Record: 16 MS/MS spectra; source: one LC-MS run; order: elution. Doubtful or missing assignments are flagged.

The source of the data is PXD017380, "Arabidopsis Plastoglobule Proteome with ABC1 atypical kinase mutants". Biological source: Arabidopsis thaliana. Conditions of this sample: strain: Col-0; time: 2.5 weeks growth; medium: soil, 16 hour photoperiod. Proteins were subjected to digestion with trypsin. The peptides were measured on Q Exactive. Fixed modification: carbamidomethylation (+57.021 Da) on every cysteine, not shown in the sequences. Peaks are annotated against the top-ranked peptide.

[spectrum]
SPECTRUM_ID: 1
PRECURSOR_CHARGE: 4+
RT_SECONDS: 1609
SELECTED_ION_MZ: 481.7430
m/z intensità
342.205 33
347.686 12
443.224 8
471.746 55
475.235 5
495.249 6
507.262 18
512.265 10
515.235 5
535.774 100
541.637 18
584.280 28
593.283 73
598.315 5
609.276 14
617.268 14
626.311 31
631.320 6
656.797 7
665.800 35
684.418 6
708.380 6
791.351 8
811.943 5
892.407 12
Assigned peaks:
y6(2+) 342.205
y8(2+) +SD 443.224
y9(2+) +G 471.746
y10(2+) +A 507.262
y11(2+) +G 535.774
y12(2+) +D 593.283
b5 512.265
b6 +N 626.311
y12-18(2+) 584.280
b6-17 609.276
a6 598.315
Peptide candidates:
#1 GGHIFNIDGAGSDGRPTPR (90%)
Monoisotopic mass: 1922.9347 Da
Cleavages seen: 8 of 18
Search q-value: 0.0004
Neutral mass: 1922.943 Da

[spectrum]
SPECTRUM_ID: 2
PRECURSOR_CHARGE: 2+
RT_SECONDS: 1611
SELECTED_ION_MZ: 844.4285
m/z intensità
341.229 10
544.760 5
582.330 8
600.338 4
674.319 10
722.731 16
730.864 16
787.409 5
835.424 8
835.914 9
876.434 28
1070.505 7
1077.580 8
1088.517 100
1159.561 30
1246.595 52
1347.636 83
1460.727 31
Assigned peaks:
y8 876.434
y10 +PD 1088.517
y10(2+) 544.760
y11 +A 1159.561
y12 +S 1246.595
y13 +T 1347.636
y13(2+) 674.319
y14 +L 1460.727
y14(2+) 730.864
y15(2+) +I 787.409
b6 600.338
y10-18 1070.505
b6-18 582.330
p-18(2+) 835.424
p-17(2+) 835.914
Peptide candidates:
#1 NILTSAPDGNREAAMK (90%)
Monoisotopic mass: 1686.8359 Da
Cleavages seen: 7 of 15
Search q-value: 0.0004
Neutral mass: 1686.842 Da

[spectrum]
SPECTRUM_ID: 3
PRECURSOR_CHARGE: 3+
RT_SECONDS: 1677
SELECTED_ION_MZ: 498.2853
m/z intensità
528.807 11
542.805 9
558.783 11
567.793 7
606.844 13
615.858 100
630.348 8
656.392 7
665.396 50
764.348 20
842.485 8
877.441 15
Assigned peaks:
y10(2+) 615.858
y11(2+) +V 665.396
b6 764.348
b7 +L 877.441
b9(2+) +KE 567.793
y10-18(2+) 606.844
y11-18(2+) 656.392
b9-18(2+) 558.783
Peptide candidates:
#1 YVSREELKELVK (90%)
Monoisotopic mass: 1491.8297 Da
Cleavages seen: 5 of 11
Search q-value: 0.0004
Neutral mass: 1491.834 Da

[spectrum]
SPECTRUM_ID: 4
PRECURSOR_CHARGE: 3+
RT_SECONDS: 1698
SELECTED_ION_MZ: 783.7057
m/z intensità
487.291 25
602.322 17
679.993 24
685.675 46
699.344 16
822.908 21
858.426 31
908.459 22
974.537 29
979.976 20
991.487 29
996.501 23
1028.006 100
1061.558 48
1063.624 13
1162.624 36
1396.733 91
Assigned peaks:
y4 487.291
y5 +D 602.322
y9 974.537
y10 +S 1061.558
y11 +T 1162.624
y13 +PH 1396.733
y15(2+) +M[Oxidation]T 822.908
y16(2+) +A 858.426
y19(2+) +PNQ 1028.006
y19(3+) 685.675
Peptide candidates:
#1 YMPNQAM[Oxidation]TPHTSGTTIDAQLR (90%)
Monoisotopic mass: 2348.0889 Da
Cleavages seen: 9 of 20
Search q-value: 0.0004
Neutral mass: 2348.095 Da

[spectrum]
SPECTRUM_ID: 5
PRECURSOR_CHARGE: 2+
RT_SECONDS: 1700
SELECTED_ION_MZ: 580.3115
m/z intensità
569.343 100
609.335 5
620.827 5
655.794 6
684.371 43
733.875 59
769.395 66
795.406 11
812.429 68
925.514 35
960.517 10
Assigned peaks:
y5 569.343
y6 +D 684.371
y7 +Q 812.429
y8 +I 925.514
y7-17 795.406
b7-18 769.395
Peptide candidates:
#1 AYIQDPVTPR (90%)
Monoisotopic mass: 1158.6033 Da
Cleavages seen: 4 of 9
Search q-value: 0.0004
Neutral mass: 1158.608 Da

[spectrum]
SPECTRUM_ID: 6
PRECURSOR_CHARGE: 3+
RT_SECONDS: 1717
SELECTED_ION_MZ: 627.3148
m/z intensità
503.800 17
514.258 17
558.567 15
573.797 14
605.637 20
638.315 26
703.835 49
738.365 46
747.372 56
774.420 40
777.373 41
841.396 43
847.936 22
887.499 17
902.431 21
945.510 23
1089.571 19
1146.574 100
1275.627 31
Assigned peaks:
y9 945.510
y11 +GS 1089.571
y12 +G 1146.574
y12(2+) 573.797
y13 +E 1275.627
y13(2+) 638.315
y14(2+) +M 703.835
y15(2+) +F 777.373
y17(2+) +GA 841.396
Peptide candidates:
#1 VVGAFMEGGSGDENKALAK (90%)
Monoisotopic mass: 1878.9146 Da
Cleavages seen: 7 of 18
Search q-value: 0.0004
Neutral mass: 1878.923 Da

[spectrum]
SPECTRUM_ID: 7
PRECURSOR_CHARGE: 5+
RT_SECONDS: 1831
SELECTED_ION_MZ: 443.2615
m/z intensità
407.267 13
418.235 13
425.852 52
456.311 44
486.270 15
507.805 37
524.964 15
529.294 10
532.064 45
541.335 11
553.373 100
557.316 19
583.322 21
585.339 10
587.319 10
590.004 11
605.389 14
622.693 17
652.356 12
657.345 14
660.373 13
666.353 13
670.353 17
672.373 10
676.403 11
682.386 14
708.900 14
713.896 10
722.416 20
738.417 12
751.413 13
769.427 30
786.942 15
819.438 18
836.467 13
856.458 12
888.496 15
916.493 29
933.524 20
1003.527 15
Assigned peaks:
y4 456.311
y5 +P 553.373
y10(2+) 541.335
y11(2+) +K 605.389
b6 670.353
b7 +V 769.427
b8 +S 856.458
b9 +F 1003.527
b7-18 751.413
b10-18(2+) 557.316
int. PPVI 407.267
int. SRIE 486.270
int. PSRIE 583.322
Peptide candidates:
#1 SPSRIEVSFKEGTLKPPVIK (90%)
Monoisotopic mass: 2211.2627 Da
Cleavages seen: 7 of 19
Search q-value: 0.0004
Source protein: Probable plastid-lipid-associated protein 3, chloroplastic (PAP3, O82291)
Residues: 268-287
Neutral mass: 2211.271 Da

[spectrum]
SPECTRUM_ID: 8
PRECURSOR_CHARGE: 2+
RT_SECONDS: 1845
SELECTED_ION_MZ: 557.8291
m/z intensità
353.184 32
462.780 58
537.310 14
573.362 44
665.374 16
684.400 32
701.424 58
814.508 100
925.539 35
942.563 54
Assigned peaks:
y5 573.362
y6 +Q 701.424
y7 +L 814.508
y8 +Q 942.563
y6-17 684.400
y8-17 925.539
y8-18(2+) 462.780
Peptide candidates:
#1 TAQLQLAEIK (90%)
Monoisotopic mass: 1113.6394 Da
Cleavages seen: 4 of 9
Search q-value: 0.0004
Neutral mass: 1113.644 Da

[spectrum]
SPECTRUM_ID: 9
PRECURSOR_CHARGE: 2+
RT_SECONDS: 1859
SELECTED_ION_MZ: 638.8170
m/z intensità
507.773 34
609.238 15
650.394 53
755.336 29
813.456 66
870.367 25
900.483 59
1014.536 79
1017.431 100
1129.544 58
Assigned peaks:
y5 650.394
y6 +Y 813.456
y7 +S 900.483
y8 +N 1014.536
y8(2+) 507.773
y9 +D 1129.544
b8 1017.431
b5-18 609.238
Peptide candidates:
#1 FDNSYFKDIK (99%)
Monoisotopic mass: 1275.6136 Da
Cleavages seen: 6 of 9
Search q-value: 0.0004
Neutral mass: 1275.619 Da

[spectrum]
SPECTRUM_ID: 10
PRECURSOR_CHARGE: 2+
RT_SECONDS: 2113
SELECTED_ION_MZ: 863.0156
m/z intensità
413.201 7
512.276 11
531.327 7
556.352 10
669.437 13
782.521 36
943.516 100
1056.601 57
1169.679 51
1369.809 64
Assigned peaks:
y9 943.516
y10 +L 1056.601
y11 +L 1169.679
y13 +SL 1369.809
b6 556.352
b7 +L 669.437
b8 +L 782.521
int. PTDVV 512.276
Peptide candidates:
#1 AKGVSLLLPTDVVVADK (90%)
Monoisotopic mass: 1724.0084 Da
Cleavages seen: 4 of 16
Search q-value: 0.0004
Source protein: Phosphoglycerate kinase 1, chloroplastic (PGK1, Q9LD57)
Residues: 335-351
Neutral mass: 1724.017 Da

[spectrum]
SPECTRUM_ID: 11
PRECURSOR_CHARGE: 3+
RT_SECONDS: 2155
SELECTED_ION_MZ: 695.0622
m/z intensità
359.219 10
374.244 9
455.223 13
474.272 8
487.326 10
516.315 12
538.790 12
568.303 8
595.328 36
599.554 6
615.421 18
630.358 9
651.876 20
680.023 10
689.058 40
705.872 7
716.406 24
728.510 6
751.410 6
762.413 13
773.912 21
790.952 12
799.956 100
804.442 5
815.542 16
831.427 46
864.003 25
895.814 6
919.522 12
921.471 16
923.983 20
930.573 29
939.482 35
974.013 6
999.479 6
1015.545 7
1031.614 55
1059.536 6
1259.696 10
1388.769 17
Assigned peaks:
y4 374.244
y5 +I 487.326
y6 +K 615.421
y7 +L 728.510
y8 +S 815.542
y9 +D 930.573
y10 +T 1031.614
y10(2+) 516.315
y12(2+) +DI 630.358
y13 +E 1388.769
y15(2+) +PL 799.956
y16(2+) +K 864.003
b8 939.482
y15-18(2+) 790.952
y17-17(2+) 919.522
b8-18 921.471
b10-18(2+) 568.303
p-18(3+) 689.058
Peptide candidates:
#1 EVQKPLEDITDSLKIAGVK (99%)
Monoisotopic mass: 2082.1572 Da
Cleavages seen: 12 of 18
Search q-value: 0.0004
Neutral mass: 2082.165 Da

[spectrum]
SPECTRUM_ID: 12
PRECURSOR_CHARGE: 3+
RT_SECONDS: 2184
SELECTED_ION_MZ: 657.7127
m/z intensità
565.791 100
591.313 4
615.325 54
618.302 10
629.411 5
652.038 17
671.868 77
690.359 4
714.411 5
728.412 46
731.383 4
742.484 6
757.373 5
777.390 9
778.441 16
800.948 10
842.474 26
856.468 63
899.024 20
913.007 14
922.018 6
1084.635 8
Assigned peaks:
y6 742.484
y10 1084.635
b11(2+) 565.791
b12(2+) +V 615.325
b13(2+) +I 671.868
b14(2+) +L 728.412
b16(2+) +QQ 856.468
b17(2+) +L 913.007
b7-17 757.373
p-17(3+) 652.038
Peptide candidates:
#1 RRAEGGFLGADVILQQLK (90%)
Monoisotopic mass: 1970.1061 Da
Cleavages seen: 7 of 17
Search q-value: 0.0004
Neutral mass: 1970.116 Da

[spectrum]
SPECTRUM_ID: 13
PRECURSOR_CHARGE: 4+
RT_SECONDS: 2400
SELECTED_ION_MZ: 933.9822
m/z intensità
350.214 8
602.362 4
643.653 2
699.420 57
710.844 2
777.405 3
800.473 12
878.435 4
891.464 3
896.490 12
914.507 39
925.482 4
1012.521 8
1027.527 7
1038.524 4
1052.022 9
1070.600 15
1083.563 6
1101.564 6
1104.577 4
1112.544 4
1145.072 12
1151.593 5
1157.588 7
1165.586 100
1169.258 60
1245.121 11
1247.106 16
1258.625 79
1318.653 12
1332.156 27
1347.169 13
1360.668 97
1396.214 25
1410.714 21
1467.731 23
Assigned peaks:
y6 602.362
y7 +P 699.420
y7(2+) 350.214
y8 +T 800.473
y9 +N 914.507
y11 +GV 1070.600
y19(2+) 1083.563
y31(3+) 1169.258
b18(2+) 1027.527
b20(2+) +FE 1165.586
b20(3+) 777.405
b21(2+) +W 1258.625
b22(2+) +F 1332.156
b23(2+) +G 1360.668
y9-18 896.490
Peptide candidates:
#1 LNPTPRPTTSPYLEGRWSFEWFGVNTPGSLAVR (90%)
Monoisotopic mass: 3731.8849 Da
Cleavages seen: 11 of 32
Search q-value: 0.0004
Neutral mass: 3731.900 Da

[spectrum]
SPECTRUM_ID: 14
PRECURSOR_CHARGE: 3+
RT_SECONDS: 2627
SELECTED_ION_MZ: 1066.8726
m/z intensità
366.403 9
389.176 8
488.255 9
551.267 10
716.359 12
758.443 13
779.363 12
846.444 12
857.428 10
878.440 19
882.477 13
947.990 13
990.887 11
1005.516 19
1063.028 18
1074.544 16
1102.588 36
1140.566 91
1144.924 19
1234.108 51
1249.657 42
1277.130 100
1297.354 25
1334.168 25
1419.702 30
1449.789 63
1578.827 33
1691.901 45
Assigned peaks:
y7 758.443
y10 +SEQ 1102.588
y11 +F 1249.657
y13 +SL 1449.789
y14 +E 1578.827
y15 +L 1691.901
y15(2+) 846.444
y21(2+) 1140.566
y23(2+) +SW 1277.130
b7-17 716.359
Peptide candidates:
#1 VYVGNLSWGVDDMALESLFSEQGKVVEAR (90%)
Monoisotopic mass: 3197.5703 Da
Cleavages seen: 8 of 28
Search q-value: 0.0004
Neutral mass: 3197.596 Da

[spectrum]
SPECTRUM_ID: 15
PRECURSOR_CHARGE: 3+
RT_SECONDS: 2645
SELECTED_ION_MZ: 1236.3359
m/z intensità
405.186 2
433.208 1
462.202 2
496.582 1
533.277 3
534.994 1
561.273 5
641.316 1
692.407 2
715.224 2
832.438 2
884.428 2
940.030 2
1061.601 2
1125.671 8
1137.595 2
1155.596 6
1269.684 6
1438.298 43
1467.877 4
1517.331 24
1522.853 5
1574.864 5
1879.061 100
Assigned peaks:
y10 1125.671
y17 1879.061
y17(2+) 940.030
y26(2+) 1438.298
y28(2+) +GT 1517.331
b4 462.202
b5 +V 561.273
a5 533.277
int. PESVEV 641.316
Peptide candidates:
#1 FEQGVIGTPQLTDSIEIPESVEVLGQKIDLNPIK (60%)
#2 another sequence or form (40%)
Neutral mass: 3705.986 Da

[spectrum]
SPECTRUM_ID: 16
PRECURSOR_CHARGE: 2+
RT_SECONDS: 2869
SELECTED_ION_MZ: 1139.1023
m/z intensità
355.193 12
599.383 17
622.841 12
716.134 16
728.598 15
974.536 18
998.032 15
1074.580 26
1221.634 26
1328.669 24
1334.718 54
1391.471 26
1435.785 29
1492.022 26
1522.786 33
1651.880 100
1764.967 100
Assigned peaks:
y5 599.383
y9 1074.580
y10 +F 1221.634
y11 +L 1334.718
y12 +T 1435.785
y13 +S 1522.786
y14 +E 1651.880
y15 +L 1764.967
Peptide candidates:
#1 GPSTGLLESTLFTGWMPTLLR (90%)
Monoisotopic mass: 2276.1875 Da
Cleavages seen: 8 of 20
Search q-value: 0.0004
Neutral mass: 2276.190 Da